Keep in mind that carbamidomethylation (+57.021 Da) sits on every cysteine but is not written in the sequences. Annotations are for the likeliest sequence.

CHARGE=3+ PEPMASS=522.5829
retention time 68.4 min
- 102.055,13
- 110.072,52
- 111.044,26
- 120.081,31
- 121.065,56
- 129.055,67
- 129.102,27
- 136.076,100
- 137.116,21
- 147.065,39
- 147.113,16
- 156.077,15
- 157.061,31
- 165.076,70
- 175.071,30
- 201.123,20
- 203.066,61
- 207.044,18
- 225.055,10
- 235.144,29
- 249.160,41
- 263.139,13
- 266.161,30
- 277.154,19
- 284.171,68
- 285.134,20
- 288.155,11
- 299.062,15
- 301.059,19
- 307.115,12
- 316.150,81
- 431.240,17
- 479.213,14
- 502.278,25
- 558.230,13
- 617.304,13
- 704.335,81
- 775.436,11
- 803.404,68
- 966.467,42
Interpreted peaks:
147.113 y1
284.171 y2
431.240 y3
502.278 y4
617.304 y5
704.335 y6
803.404 y7
966.467 y8
129.102 y1-H2O
266.161 y2-H2O
110.072 immonium H
120.081 immonium F
136.076 immonium Y
Interpretation: [+43.0058]-GRDDLYVSDAFHK (prob. 0.99)
Chemical formula: C68H100N20O23; Error: -0.1 ppm; Intensity explained: 42%; Source protein: Antithrombin-III (SERPINC1, P01008); Position in protein: 390-402; Species: Homo sapiens; Neutral mass: 1564.727 Da; Order taken from the database: G1-L5

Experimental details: Sample organism: Homo sapiens. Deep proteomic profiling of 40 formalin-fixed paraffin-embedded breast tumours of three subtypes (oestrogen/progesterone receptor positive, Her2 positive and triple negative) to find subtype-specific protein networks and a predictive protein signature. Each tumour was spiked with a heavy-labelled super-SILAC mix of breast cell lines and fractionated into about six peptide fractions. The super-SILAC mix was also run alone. Sample conditions: material: breast tumour tissue (FFPE) spiked with super-SILAC mix. Precursors were fragmented using HCD.